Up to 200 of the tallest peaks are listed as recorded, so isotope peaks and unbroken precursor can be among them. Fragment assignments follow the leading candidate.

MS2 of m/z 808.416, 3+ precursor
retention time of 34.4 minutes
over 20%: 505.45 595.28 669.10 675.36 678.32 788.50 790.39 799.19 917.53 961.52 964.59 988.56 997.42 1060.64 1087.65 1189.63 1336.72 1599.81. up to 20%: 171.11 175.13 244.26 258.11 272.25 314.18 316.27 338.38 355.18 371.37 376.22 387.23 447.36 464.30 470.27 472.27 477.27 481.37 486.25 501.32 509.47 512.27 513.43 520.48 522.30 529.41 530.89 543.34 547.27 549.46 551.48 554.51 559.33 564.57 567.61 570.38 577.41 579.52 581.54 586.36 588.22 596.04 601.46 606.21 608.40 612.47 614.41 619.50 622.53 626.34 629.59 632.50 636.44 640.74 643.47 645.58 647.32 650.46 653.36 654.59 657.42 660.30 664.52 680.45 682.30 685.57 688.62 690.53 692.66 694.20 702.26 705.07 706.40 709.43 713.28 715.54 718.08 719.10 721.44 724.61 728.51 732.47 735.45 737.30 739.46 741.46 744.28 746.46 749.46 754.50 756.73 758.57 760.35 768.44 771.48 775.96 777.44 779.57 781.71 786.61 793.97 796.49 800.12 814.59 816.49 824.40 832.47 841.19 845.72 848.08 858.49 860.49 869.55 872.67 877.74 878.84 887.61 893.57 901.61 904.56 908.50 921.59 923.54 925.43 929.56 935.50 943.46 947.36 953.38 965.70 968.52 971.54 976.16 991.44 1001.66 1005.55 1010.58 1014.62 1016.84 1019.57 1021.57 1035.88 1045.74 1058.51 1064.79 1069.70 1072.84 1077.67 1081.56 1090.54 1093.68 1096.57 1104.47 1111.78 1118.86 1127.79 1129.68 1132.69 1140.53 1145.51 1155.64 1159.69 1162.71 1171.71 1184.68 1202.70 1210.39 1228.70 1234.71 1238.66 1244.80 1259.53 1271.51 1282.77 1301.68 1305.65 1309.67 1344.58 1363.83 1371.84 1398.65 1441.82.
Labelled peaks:
- y(7), 675.36
- y(10), 988.56
- b(11), 1189.63
- y(9), 917.53
- y(8), 788.50
- b(9), 961.52
- b(6), 678.32
- b(12), 1336.72
- b(11)(2+), 595.28
- y(11), 1087.65
- b(12)(2+), 669.10
- y(7)-H2O, 657.42
- y(12), 1234.71
- y(8)-NH3, 771.48
- b(10)(2+), 530.89
- b(5), 577.41
- b(9)-H2O, 943.46
- y(10)-NH3, 971.54
- y(22)(2+), 1162.71
- y(13)(2+), 682.30
- y(5), 477.27
- y(15)(2+), 796.49
- b(17)(2+), 923.54
- b(8), 832.47
- y(13), 1363.83
- y(4), 376.22
- b(5)-H2O, 559.33
- b(2), 171.11
Candidate sequences:
  VADYKTPGEVEFVAELPTTATGK - 99%
Molecular formula: C109H171N25O37; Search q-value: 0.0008; Observed mass: 2422.226 Da; Order not shown by the fragments: D3-K5, P7-G8, A20-K23

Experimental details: Conditions of this sample: run type: fraction series; organism: Candidatus Nanohaloarchaeum antarcticus with Halorubrum lacusprofundi (enrichment co-culture); material: cells (whole cell protein extract); extract: SDS-PAGE gel slice, in-gel trypsin digest; fraction: gel slice 95-175 kDa. Cleavage enzyme: trypsin. Acquired on Orbitrap Fusion Lumos. MS2 resolution: low (0.5 m/z tolerance).